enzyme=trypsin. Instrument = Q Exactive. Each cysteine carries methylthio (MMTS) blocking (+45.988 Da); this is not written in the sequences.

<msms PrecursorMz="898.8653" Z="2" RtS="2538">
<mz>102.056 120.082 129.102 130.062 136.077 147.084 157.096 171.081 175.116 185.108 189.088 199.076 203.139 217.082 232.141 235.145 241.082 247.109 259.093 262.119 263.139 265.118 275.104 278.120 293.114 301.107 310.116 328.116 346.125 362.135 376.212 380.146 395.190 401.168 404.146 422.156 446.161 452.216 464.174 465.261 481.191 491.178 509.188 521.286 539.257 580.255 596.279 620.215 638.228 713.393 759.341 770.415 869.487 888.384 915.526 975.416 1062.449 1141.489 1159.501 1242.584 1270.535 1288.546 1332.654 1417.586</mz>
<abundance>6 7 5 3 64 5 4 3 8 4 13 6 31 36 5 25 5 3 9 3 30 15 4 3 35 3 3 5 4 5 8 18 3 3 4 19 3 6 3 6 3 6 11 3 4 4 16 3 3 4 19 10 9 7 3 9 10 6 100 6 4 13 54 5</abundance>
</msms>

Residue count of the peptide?
16 residues long.

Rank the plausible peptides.
SEYEEPSSEYGSGYGR
Estimated probability: 99%

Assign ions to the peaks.
1159.501: y11, 136.077: Y immonium, 217.082: b2, 293.114: internal EY, 422.156: internal EYE, 759.341: y7, 380.146: b3, 596.279: y6, 265.118: internal EY-CO, 1288.546: y12, 189.088: a2, 509.188: b4, 1062.449: y10, 259.093: internal EE, 975.416: y9, 175.116: y1, 888.384: y8, 1141.489: y11-H2O, 491.178: b4-H2O, 102.056: E immonium, 232.141: y2, 1417.586: y13, 362.135: b3-H2O, 241.082: internal EE-H2O, 539.257: y5, 580.255: y11++, 404.146: internal EYE-H2O, 275.104: internal EY-H2O, 1270.535: y12-H2O, 481.191: a4, 401.168: internal EPSS, 638.228: b5, 620.215: b5-H2O

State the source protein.
Pro-resilin (KY290_008939, A0ABQ7WA10), residues 164 to 179 (shared; other genes: 1).